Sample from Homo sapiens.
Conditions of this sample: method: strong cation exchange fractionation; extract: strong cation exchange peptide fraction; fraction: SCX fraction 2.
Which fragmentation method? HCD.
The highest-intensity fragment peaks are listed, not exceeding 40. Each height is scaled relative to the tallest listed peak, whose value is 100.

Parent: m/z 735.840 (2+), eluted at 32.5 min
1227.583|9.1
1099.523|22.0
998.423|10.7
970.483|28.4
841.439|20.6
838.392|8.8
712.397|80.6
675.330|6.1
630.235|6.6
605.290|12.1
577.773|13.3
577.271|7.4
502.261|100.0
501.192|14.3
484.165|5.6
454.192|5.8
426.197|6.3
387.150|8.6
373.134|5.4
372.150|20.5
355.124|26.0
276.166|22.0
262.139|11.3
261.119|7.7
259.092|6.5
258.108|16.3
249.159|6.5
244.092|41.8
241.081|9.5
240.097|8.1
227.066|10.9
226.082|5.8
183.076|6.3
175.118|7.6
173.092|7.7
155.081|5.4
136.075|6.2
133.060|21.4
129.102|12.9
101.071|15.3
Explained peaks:
175.118,y_1
276.166,y_2
502.261,y_4
712.397,y_6
841.439,y_7
970.483,y_8
1099.523,y_9
1227.583,y_10
244.092,b_2
372.150,b_3
501.192,b_4
630.235,b_5
605.290,y_10-H2O^2
226.082,b_2-H2O
227.066,b_2-NH3
355.124,b_3-NH3
484.165,b_4-NH3
240.097,internal-QE-H2O
241.081,internal-EE-H2O
258.108,internal-QE
259.092,internal-EE
387.150,internal-QEE
101.071,imm Q
What it could be:
- DQQEEEPIPETR (0.99)
Mods: none; Elemental formula: C60H95N17O26; Calculated monoisotopic mass: 1469.6634 Da; Share of listed intensity explained: 77%; Cleavages seen: 8 of 11; Protein's organism: Homo sapiens